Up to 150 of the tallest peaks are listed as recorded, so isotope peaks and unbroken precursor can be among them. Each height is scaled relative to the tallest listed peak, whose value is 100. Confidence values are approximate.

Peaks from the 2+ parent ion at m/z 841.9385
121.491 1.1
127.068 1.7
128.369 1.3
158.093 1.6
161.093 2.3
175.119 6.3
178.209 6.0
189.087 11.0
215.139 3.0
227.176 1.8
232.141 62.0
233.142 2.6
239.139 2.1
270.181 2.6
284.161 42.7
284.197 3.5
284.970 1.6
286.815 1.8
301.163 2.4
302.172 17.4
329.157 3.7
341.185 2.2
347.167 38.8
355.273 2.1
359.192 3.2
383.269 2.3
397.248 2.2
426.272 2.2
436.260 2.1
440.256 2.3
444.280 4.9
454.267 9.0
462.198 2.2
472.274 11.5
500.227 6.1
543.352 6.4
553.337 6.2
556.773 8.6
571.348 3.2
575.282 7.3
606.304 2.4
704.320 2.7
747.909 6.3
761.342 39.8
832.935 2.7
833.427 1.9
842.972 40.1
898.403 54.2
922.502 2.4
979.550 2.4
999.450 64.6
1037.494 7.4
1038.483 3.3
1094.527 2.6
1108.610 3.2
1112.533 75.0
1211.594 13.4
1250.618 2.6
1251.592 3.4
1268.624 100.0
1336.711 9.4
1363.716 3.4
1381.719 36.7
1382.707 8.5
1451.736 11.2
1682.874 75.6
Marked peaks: y1 at 175.12; y2 at 232.14; y3 at 347.17; y4 at 462.20; y5 at 575.28; y6 at 704.32; y7 at 761.34; y8 at 898.40; y9 at 999.45; y9^2 at 500.23; y10 at 1112.53; y10^2 at 556.77; y11 at 1211.59; y11^2 at 606.30; y12 at 1268.62; y13 at 1381.72; b2 at 189.09; b3 at 302.17; b5 at 472.27; b6 at 571.35; b10 at 979.55; b11 at 1108.61; b13 at 1336.71; b14 at 1451.74; y1-17 at 158.09; y3-18 at 329.16; y10-18 at 1094.53; y12-18 at 1250.62; y12-17 at 1251.59; b3-18 at 284.16; b4-18 at 397.25; b5-18 at 454.27; b6-18 at 553.34; a2 at 161.09; a5 at 444.28; a6 at 543.35; p-18^2 at 832.94; p at 1682.87; int(TL) at 215.14; int(LL) at 227.18; int(LGV) at 270.18; int(LLG) at 284.20; y2 M+1 at 233.14
Proposed sequence: STLLGVLTHGELDN(deam)GR
Match probability: 0.99
Other candidates: none
Mass error: -0.6 ppm
Matched intensity: 88%
Cleavages seen: 14 of 15
Residues the ladder does not order: S1-T2

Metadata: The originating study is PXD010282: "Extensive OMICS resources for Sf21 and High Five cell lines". The study covers Spodoptera frugiperda and Trichoplusia ni. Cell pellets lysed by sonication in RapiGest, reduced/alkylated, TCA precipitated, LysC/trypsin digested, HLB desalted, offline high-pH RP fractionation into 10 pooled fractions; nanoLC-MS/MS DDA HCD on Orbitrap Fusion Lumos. Conditions of this sample: strain: High Five; material: cells; extract: tryptic peptides, high pH reversed-phase prefractionated; method: MaxQuant Andromeda peak list, HCD FTMS. The sample was digested using trypsin. Processing: isotope clusters collapsed and converted to charge 1; other peaks left as measured.